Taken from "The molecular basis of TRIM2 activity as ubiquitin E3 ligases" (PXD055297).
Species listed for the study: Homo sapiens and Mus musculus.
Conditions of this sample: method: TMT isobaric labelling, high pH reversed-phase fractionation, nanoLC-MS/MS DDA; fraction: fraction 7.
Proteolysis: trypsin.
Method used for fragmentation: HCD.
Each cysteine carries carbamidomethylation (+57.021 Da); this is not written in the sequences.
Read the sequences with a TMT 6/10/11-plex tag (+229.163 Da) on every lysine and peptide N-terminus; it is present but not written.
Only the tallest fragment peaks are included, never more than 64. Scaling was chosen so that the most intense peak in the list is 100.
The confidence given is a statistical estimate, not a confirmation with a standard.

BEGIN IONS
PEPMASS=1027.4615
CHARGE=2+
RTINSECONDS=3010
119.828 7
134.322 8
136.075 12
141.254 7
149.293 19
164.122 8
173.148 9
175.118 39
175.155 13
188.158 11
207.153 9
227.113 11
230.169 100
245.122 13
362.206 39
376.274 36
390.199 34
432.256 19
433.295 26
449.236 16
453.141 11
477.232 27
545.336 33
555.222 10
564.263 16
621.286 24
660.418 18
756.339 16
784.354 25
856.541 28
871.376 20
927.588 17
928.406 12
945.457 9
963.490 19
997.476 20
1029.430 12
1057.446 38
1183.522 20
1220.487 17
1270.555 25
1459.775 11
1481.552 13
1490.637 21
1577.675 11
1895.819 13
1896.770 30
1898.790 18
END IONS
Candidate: CSSGYSGEYCEIGLSR
P(correct): 0.99
Molecular formula: C82[13C]4H133N22[15N]O31S2 | Mass error: +0.0 ppm | Intensity explained: 61% | Bond coverage: 12 of 15 | Protein match: Low-density lipoprotein receptor-related protein 2 (Lrp2, A2ARV4) | Location: 4403-4418 | Precursor neutral mass: 2052.908 Da | Order not shown by the fragments: C10-E11, G13-S15
Peak labels:
136.075	Imm-Y
175.118	y1
230.169	intact tag
245.122	y2-NH3
362.206	a1
390.199	b1
432.256	y4
449.236	a2
453.141	internal-EYC
477.232	b2
545.336	y5
564.263	b3
621.286	b4
784.354	b5
871.376	b6
928.406	b7
997.476	y8
1057.446	b8
1183.522	y10
1220.487	b9
1270.555	y11
1490.637	y13
1577.675	y14